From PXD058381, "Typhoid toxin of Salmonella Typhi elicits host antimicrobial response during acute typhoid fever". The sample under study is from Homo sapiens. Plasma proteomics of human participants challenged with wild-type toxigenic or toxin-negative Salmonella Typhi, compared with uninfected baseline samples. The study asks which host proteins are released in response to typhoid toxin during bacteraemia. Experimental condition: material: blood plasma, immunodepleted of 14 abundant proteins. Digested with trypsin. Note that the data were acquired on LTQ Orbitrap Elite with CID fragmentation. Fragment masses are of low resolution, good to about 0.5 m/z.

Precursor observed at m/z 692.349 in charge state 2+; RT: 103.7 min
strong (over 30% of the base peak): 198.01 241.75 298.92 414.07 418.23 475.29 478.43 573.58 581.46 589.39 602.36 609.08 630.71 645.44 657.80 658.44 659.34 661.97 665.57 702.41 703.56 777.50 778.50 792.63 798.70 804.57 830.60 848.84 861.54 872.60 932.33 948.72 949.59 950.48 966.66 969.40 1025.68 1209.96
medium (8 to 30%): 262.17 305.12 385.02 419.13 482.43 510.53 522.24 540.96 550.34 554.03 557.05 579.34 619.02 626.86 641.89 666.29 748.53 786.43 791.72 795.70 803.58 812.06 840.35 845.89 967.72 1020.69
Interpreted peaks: 475.29 -> y4; 589.39 -> y5; 702.41 -> y6; 803.58 -> y7; 966.66 -> y8; 305.12 -> b2; 418.23 -> b3; 581.46 -> b4; 795.70 -> b6; 786.43 -> y7-17; 419.13 -> b3 iso1; 703.56 -> y6 iso1; 967.72 -> y8 iso1
Peptide: (+27.99)-IYLYTLNDNAR, fairly high
Modifications: formylation on the N-terminus
Formula: C62H94N16O20
Calculated mass: 1382.6830 Da
Bonds covered: 6 of 10
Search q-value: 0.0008
Protein: Fibronectin (FN1, P02751)
Measured neutral mass: 1382.683 Da
Order not fixed by the main ion series: I1-Y2, D8-R11